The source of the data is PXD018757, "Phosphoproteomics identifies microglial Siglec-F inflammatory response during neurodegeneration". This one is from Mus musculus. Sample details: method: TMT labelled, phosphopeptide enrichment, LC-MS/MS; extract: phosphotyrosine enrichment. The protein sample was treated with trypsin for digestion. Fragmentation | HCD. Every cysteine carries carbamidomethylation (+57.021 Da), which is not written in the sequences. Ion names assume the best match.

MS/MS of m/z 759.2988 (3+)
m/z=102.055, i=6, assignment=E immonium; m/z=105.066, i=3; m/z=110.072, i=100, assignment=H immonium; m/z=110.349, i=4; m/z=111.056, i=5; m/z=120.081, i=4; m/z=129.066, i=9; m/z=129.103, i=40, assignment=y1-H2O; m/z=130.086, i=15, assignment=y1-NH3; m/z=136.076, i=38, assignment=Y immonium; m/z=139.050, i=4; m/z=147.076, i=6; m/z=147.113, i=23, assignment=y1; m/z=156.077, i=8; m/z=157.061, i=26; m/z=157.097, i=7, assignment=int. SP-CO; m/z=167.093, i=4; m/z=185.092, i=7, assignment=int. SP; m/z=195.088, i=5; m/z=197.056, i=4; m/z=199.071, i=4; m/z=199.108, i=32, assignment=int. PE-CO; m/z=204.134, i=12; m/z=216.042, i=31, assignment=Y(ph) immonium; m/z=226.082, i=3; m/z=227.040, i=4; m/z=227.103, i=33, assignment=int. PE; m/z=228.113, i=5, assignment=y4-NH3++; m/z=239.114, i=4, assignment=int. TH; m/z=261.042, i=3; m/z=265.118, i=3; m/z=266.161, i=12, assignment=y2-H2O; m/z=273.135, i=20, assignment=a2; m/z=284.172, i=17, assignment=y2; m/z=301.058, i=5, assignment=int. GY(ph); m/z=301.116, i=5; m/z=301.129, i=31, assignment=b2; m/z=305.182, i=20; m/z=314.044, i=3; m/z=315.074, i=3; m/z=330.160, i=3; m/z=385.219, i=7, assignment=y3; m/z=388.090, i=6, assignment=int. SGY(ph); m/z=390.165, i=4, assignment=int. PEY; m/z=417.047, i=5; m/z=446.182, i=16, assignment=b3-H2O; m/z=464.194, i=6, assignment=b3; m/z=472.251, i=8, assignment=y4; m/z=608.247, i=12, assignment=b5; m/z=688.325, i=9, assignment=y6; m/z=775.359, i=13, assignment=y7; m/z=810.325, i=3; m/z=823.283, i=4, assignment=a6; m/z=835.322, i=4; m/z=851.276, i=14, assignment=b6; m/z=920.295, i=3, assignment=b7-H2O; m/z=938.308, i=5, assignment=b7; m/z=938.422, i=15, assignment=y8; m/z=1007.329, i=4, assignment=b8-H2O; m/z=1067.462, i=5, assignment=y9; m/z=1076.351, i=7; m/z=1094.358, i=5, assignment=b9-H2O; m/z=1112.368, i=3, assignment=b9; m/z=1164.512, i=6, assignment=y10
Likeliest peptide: HYYSGY(ph)SSSPEYSSESTHK (prob. 95%)
Modifications: phosphorylation on Y6
Chemical formula: C96H131N24O39P
Precursor error: +0.1 ppm
Matched intensity: 77%
Backbone bonds with an ion: 14 of 18
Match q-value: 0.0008
Species: Mus musculus
Neutral mass: 2274.875 Da
Order not shown by the fragments: H1-Y2, S4-G5, S14-E15